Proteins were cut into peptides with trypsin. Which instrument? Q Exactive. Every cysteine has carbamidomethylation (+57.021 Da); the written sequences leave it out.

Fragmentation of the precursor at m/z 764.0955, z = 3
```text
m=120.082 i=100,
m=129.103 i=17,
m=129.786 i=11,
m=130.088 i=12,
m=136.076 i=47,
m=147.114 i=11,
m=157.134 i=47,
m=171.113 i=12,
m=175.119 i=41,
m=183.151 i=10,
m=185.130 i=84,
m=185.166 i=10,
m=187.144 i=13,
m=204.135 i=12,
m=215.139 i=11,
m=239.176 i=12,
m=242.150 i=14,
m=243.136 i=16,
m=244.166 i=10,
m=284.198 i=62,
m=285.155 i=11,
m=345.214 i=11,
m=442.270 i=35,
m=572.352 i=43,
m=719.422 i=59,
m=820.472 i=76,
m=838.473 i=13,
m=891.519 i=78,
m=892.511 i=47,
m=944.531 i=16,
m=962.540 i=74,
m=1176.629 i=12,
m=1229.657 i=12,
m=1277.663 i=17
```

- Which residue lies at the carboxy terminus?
  Arginine, R.

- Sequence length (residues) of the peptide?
  Residue count: 23.

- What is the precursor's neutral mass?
  The expression (m/z − 1.00728) × 3 evaluates to 2289.265 Da.

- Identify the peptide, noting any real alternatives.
  ALVIGGGIANFTDVAATFNGIIR
Confidence in the match: 99%

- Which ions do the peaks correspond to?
  Imm-F at 120.082 | a2 at 157.134 | int. IG at 171.113 | y1 at 175.119 | b2 at 185.130 | int. GIA at 242.150 | b3 at 284.198 | int. NGI at 285.155 | y5 at 572.352 | y6 at 719.422 | y7 at 820.472 | y8 at 891.519 | y9-H2O at 944.531 | y9 at 962.540 | y11 at 1176.629 | b13 at 1229.657

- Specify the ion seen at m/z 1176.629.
  Peak at m/z 1176.629, assigned y11: the last 11 residues (DVAATFNGIIR), charge 1+.